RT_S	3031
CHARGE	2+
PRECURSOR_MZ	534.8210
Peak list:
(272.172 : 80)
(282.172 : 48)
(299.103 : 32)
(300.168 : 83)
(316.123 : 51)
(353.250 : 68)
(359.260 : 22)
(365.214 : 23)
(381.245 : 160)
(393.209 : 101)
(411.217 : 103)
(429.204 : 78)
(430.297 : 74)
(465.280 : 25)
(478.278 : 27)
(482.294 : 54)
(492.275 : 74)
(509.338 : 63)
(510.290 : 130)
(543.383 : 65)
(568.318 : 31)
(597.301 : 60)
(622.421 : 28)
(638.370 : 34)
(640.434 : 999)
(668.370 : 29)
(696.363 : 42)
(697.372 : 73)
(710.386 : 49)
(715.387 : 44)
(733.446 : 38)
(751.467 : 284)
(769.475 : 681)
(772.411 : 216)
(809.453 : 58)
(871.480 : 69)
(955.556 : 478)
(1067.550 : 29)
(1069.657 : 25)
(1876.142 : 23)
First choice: IWEPLAVKL, almost certain
Mods: none
Elemental formula: C53H85N11O12
Calculated mass: 1067.6379 Da
Mass error: -9.8 ppm
Matched intensity: 72%
Bonds covered: 7 of 8
Protein: T-complex protein 1 subunit gamma (CCT3, P49368)
Measured neutral mass: 1067.627 Da
Ion assignments: a2 = 272.172, b2 = 300.168, WE internal = 316.123, y3 = 359.260, PLAV internal = 381.245, EPLA internal = 411.217, b3 = 429.204, y4 = 430.297, y8²⁺ = 478.278, PLAVK internal = 509.338, y5 = 543.383, y6 = 640.434, b6 = 710.386, y7-H2O = 751.467, y7 = 769.475, b7 = 809.453, y8 = 955.556

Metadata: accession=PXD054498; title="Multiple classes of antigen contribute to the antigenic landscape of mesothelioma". Biological source: Homo sapiens. Experimental condition: material: pleural effusion cells; clinical group: epithelioid malignant pleural mesothelioma; extract: HLA class I peptides (W6/32 immunoprecipitation). Proteolytic digestion was not part of the sample preparation. Measured on Bruker Daltonics timsTOF series.